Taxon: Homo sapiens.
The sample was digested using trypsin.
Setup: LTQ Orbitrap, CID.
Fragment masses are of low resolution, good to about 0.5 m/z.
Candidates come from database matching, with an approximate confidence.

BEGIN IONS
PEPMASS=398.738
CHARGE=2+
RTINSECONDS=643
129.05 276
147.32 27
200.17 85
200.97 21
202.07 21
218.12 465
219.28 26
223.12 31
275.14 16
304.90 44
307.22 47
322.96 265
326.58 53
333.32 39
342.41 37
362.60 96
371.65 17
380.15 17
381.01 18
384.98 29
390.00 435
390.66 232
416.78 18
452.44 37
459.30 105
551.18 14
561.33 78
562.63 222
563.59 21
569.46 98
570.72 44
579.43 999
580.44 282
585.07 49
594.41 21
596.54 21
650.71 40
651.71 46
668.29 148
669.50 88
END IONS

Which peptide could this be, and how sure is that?
KVVHDAK
P(correct): 98%
Competing matches: -

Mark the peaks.
- 147.32: y1
- 200.17: a2 or y2-H2O
- 218.12: y2
- 333.32: y3
- 390.00: precursor-H2O 2+
- 390.66: precursor-NH3 2+
- 452.44: y4-H2O
- 561.33: b5-H2O
- 569.46: y5
- 579.43: b5
- 580.44: b5 M+1
- 668.29: y6

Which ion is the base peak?
That's b5 at m/z 579.43, in other words the first 5 residues (KVVHD), charge 1+.

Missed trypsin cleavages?
The missed-cleavage count is 1, with no cut after K1.

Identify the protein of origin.
NmrA-like family domain-containing protein 1 (NMRAL1, Q9HBL8), residues 234 to 240.